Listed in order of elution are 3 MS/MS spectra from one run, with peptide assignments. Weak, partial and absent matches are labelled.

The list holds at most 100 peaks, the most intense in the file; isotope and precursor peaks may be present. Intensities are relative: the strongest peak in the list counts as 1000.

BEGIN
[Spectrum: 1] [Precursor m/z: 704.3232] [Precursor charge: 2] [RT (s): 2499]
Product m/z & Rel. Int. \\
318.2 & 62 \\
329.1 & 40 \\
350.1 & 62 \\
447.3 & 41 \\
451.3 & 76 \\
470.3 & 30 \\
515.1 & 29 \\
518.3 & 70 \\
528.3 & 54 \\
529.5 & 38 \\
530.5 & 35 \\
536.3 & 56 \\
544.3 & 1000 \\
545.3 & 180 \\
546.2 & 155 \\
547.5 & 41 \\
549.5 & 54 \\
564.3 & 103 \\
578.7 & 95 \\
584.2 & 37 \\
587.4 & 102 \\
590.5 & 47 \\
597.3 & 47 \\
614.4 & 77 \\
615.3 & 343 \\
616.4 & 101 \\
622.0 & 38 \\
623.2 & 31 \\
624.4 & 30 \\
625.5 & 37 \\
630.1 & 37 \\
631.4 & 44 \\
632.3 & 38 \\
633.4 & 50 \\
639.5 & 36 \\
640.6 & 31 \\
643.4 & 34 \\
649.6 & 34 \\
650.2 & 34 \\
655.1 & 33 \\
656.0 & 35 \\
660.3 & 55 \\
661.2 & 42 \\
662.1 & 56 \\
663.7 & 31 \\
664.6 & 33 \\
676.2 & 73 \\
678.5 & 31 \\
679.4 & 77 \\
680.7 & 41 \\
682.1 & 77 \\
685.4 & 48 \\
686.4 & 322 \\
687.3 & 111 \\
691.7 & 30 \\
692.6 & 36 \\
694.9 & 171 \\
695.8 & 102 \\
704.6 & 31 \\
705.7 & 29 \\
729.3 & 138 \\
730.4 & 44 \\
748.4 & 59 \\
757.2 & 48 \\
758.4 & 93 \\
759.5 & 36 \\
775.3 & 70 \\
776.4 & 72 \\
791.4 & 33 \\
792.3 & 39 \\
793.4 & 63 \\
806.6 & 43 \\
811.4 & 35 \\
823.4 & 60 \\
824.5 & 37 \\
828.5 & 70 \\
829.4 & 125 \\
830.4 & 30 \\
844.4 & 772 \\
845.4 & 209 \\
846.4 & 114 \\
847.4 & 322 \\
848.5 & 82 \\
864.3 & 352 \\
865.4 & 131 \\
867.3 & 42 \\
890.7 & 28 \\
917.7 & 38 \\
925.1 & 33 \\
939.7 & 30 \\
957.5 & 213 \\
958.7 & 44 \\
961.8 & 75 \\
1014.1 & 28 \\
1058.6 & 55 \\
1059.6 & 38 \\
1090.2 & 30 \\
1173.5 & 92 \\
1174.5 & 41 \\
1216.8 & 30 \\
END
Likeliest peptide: SFDTIDNAPEE(me)R
Confidence in the match: more likely than not, 75%
Other contenders: SFDTIDNAPE(me)ER (less likely, 10%)
The doubt is over which residue is modified.
Peak annotations (best match): 318.2 y2 | 350.1 b3 | 447.3 y3 | 451.3 b4 | 536.3 a5 | 544.3 y4 | 545.3 y4 isotope | 564.3 b5 | 587.4 y10^2 | 597.3 y5-H2O | 615.3 y5 | 616.4 y5 isotope | 729.3 y6 | 730.4 y6 isotope | 775.3 b7-H2O | 776.4 b7-NH3 | 793.4 b7 | 844.4 y7 | 845.4 y7 isotope | 847.4 b8-NH3 | 848.5 b8-NH3 isotope | 864.3 b8 | 865.4 b8 isotope | 957.5 y8 | 958.7 y8 isotope | 1058.6 y9 | 1059.6 y9 isotope | 1173.5 y10 | 1174.5 y10 isotope

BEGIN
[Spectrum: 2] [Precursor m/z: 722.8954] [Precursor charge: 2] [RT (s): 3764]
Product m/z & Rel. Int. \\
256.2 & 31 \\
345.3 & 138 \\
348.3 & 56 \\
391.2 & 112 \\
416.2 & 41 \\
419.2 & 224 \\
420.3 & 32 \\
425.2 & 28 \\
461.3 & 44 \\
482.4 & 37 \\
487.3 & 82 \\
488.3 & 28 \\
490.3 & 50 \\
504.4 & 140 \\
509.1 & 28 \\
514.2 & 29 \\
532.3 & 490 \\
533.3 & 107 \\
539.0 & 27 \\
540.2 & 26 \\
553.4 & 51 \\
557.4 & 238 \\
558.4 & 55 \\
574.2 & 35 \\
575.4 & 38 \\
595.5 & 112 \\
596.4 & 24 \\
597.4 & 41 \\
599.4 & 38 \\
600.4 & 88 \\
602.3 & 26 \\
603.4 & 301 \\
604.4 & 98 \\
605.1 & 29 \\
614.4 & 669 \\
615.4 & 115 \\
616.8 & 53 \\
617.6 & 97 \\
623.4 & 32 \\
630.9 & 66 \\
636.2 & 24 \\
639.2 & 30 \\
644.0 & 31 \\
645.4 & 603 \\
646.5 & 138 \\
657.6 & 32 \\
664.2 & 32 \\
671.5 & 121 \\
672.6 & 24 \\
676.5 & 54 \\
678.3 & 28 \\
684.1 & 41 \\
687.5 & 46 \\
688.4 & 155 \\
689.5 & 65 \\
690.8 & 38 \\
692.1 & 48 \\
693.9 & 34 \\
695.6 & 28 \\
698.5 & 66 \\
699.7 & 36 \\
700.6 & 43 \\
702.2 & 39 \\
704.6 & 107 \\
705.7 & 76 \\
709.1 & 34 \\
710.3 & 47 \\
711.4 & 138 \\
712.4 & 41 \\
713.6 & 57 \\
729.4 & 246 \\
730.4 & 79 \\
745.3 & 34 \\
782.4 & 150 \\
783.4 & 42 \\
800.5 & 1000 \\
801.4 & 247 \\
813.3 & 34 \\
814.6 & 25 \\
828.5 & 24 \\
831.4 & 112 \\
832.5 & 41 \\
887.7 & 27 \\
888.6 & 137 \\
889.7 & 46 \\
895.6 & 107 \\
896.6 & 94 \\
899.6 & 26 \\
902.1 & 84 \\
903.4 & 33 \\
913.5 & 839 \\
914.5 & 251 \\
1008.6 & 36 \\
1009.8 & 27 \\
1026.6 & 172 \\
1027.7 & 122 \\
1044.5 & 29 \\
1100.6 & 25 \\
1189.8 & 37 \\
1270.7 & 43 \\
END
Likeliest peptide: ALAYILAN(deam)GPDGLR
Confidence in the match: almost certain, 99%
Peak annotations: 256.2 b3 | 345.3 y3 | 391.2 a4 | 419.2 b4 | 420.3 b4 isotope | 504.4 a5 | 532.3 b5 | 533.3 b5 isotope | 557.4 y5 | 558.4 y5 isotope | 595.5 y11^2 | 597.4 y6-NH3 | 614.4 y6 | 615.4 y6 isotope | 630.9 y12^2 | 645.4 b6 | 646.5 b6 isotope | 688.4 a7 | 698.5 b7-H2O | 699.7 b7-H2O isotope | 711.4 y7-H2O | 729.4 y7 | 730.4 y7 isotope | 782.4 y8-H2O | 800.5 y8 | 801.4 y8 isotope | 831.4 b8 | 832.5 b8 isotope | 888.6 b9 | 889.7 b9 isotope | 895.6 y9-H2O | 913.5 y9 | 914.5 y9 isotope | 1008.6 y10-H2O | 1009.8 y10-H2O isotope | 1026.6 y10 | 1027.7 y10 isotope | 1100.6 b11 | 1270.7 b13

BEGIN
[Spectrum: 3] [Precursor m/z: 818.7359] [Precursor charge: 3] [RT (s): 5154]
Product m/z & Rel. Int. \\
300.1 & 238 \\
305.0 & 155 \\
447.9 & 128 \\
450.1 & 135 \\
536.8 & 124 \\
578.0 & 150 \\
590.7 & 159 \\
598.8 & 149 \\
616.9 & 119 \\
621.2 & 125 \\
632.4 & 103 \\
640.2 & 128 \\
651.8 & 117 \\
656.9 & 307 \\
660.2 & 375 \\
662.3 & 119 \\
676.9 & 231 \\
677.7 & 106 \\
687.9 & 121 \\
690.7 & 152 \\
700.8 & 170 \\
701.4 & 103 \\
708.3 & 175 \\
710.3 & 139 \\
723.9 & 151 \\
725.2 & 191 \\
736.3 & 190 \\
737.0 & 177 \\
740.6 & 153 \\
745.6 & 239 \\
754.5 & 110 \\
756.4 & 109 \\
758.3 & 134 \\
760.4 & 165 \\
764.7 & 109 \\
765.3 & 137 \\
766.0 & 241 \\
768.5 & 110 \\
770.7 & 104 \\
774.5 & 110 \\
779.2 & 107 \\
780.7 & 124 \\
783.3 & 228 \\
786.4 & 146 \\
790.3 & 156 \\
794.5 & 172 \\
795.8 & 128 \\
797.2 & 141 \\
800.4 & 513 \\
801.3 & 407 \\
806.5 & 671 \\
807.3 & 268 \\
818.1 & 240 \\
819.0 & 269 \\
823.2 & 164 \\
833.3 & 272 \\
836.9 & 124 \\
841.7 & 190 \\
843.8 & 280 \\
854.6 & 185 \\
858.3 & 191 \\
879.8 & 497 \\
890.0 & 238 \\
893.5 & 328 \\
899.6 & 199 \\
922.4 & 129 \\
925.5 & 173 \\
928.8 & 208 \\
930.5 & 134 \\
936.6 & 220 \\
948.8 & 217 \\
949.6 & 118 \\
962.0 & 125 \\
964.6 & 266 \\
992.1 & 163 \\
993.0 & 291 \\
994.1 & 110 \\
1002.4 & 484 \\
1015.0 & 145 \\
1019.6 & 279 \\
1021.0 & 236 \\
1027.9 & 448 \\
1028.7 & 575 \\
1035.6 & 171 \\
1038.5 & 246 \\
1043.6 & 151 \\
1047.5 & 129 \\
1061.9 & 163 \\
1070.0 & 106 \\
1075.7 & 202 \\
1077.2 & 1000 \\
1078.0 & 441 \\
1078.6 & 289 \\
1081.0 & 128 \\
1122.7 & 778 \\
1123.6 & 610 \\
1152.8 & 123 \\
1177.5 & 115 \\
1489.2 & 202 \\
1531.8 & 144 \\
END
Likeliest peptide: LWVASVDFREDVAASENLM(ox)QR isolated at M+2
Confidence in the match: about even, 60%
Other contenders: LWVASVDFREDVAASEN(deam)LM(ox)QR isolated at M+1 (less likely, 35%)
Either deamidation, or the instrument picked a heavier isotope.
Peak annotations (best match): 300.1 b2 | 450.1 y3 | 660.2 b11^2 | 780.7 b14^2 or y20^3 | 806.5 y6 | 807.3 y6 isotope | 841.7 y14^2 | 893.5 y7 | 948.8 y16^2 | 964.6 y8 | 992.1 y17^2 | 1002.4 b18^2 | 1027.9 y18^2 | 1035.6 y9 | 1075.7 b19^2 | 1077.2 y19^2

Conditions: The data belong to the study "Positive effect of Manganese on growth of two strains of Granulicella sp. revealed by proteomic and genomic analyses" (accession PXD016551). The origin of the sample is Granulicella sp. Experimental condition: strain: 5B5; genome: CP046444; material: cells (cytosolic protein extract); time: day 4 of growth; medium: PSYL5 medium. Digested with trypsin. Spectra from LTQ Orbitrap Velos, fragmentation method CID. Fragments were measured at unit resolution, so match them within 0.5 m/z.